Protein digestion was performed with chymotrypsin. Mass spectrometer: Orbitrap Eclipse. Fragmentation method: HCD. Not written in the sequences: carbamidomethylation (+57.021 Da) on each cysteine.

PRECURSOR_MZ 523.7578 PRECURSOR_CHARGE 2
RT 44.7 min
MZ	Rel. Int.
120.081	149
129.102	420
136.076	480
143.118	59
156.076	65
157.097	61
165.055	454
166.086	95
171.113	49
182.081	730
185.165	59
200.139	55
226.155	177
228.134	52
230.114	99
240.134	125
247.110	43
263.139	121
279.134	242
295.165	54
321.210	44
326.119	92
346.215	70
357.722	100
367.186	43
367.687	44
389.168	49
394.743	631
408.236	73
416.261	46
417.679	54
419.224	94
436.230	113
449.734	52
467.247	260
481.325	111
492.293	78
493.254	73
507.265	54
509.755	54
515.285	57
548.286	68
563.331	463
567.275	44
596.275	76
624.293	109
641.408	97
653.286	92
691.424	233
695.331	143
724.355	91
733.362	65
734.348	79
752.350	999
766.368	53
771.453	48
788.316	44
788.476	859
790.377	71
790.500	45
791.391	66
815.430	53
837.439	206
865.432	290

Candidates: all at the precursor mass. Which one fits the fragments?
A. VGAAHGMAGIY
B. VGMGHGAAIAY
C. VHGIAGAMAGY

Answer: A (VGAAHGMAGIY).

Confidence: very high
Fragment ions:
ion	m/z
a2	129.102
Y immonium	136.076
b2	157.097
y1	182.081
a3	200.139
b3	228.134
y2	295.165
a5	408.236
b5	436.230
b6	493.254
b7	624.293
b8	695.331
a9	724.355
b9	752.350
a10	837.439
b10	865.432